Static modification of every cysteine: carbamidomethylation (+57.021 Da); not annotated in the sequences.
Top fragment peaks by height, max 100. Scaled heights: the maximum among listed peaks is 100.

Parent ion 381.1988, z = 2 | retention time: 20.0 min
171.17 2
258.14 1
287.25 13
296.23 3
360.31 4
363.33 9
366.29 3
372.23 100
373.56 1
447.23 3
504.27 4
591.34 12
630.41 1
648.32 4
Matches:
* LGSGSGGAR (0.99)
Modified residues: none | Protein match: Uncharacterized protein (NPIL_72661, A0A8X6MMH5) | Protein positions: 427-435 | Species: Nephila pilipes | Peptide ends: one end was not made by the enzyme
What each peak is: precursor-H2O^2 372.23 | y7-H2O^2 or a4 287.25 | y7 591.34 | y8 648.32 | y6 504.27 | y4 360.31 | y5 447.23 | y7^2 296.23 | b2 171.17 | b3 258.14

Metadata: Taxonomy: Nephila pilipes. Sample conditions: material: dragline silk. Proteins were proteolysed with trypsin. The peptides were measured on LTQ Orbitrap. MS2 resolution: low (0.5 m/z tolerance).